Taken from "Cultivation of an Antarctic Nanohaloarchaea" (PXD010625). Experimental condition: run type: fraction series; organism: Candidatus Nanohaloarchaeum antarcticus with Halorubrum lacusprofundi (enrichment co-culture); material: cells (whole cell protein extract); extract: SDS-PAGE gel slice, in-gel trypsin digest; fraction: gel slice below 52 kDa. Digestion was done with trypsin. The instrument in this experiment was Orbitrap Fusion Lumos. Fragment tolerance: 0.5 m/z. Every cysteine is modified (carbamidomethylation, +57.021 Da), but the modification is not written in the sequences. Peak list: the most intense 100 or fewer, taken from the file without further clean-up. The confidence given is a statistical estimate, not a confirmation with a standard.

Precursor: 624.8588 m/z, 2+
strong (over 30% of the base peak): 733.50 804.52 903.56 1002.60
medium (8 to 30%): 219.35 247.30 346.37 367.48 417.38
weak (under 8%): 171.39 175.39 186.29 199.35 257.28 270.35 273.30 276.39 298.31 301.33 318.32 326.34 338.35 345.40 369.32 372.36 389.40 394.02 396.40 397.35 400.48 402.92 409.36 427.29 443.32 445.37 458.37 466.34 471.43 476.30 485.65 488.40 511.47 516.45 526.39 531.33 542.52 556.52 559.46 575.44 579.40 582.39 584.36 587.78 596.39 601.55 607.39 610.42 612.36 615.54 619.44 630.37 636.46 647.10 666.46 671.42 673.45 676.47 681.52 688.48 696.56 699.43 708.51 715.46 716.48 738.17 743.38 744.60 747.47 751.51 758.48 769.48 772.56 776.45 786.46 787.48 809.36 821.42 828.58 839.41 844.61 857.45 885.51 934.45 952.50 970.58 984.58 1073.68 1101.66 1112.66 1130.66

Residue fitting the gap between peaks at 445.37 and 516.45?
Observed difference: 71.08. Matching residue: alanine (A). Residue mass: 71.04.

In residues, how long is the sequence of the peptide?
Number of residues: 12.

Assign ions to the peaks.
466.34 is y4; 579.40 is y5 +I; 636.46 is y6 +G; 733.50 is y7 +P; 367.48 is y7²⁺; 804.52 is y8 +A; 402.92 is y8²⁺; 903.56 is y9 +V; 1002.60 is y10 +V; 247.30 is b2 +FV; 346.37 is b3 +V; 445.37 is b4 +V; 516.45 is b5 +A; 716.48 is y7-NH3; 786.46 is y8-H2O; 219.35 is a2; 318.32 is a3; 417.38 is a4; 488.40 is a5

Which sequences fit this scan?
FVVVAPGIGAYR, probability 99%

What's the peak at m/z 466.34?
The signal at m/z 466.34 corresponds to y4, namely the last 4 residues (GAYR), charge 1+.

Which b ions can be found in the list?
b2, b3, b4 and b5.